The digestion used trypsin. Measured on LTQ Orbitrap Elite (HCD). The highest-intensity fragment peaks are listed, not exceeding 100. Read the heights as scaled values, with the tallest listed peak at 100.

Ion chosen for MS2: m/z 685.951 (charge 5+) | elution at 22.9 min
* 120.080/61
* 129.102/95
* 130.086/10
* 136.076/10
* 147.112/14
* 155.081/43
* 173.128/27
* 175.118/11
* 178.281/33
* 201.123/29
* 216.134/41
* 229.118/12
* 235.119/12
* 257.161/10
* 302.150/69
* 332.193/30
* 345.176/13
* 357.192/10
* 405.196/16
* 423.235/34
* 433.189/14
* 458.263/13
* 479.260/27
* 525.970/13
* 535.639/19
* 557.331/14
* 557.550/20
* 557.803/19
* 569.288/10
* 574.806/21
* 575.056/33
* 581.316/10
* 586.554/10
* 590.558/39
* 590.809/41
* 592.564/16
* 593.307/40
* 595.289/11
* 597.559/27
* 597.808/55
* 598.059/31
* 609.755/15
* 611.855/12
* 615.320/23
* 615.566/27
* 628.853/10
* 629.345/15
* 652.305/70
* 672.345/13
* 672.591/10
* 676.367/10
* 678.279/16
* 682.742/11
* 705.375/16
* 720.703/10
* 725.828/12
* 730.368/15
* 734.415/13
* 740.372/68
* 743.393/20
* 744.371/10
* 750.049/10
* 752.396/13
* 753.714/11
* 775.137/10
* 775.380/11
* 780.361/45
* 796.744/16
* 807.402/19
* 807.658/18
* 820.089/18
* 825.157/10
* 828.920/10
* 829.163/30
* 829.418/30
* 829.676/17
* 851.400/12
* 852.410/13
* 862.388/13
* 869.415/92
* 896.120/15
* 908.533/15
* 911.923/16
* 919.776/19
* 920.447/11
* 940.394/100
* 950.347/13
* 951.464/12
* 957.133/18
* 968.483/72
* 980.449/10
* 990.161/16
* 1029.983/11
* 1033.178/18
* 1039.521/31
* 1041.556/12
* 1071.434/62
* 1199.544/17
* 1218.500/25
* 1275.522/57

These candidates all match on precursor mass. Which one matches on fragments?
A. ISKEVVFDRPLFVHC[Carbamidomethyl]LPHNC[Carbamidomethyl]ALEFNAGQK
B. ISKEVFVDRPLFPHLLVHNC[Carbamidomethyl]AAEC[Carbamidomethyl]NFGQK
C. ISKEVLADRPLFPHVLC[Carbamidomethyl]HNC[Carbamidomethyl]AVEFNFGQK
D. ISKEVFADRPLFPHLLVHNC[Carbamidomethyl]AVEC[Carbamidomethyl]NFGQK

C, that is, ISKEVLADRPLFPHVLC[Carbamidomethyl]HNC[Carbamidomethyl]AVEFNFGQK.

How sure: very strong, 99%
Ion assignments: 120.080 = F immonium, 129.102 = y1-H2O+, 130.086 = y1-NH3+, 147.112 = y1+, 173.128 = a2+, 201.123 = b2+, 257.161 = y2-H2O+, 332.193 = y3+, 345.176 = int SKE, 458.263 = b4+, 479.260 = y4+, 557.331 = b5+, 593.307 = y5+, 611.855 = b11++, 725.828 = y12++, 740.372 = y6+, 820.089 = b21+++, 851.400 = y7-H2O+, 862.388 = y14++, 869.415 = y7+, 896.120 = b23+++, 908.533 = b16++, 911.923 = y15++, 951.464 = y8-NH3+, 957.133 = y24+++, 968.483 = y8+, 980.449 = y16++, 990.161 = y25+++, 1033.178 = y26+++, 1039.521 = y9+, 1199.544 = y10+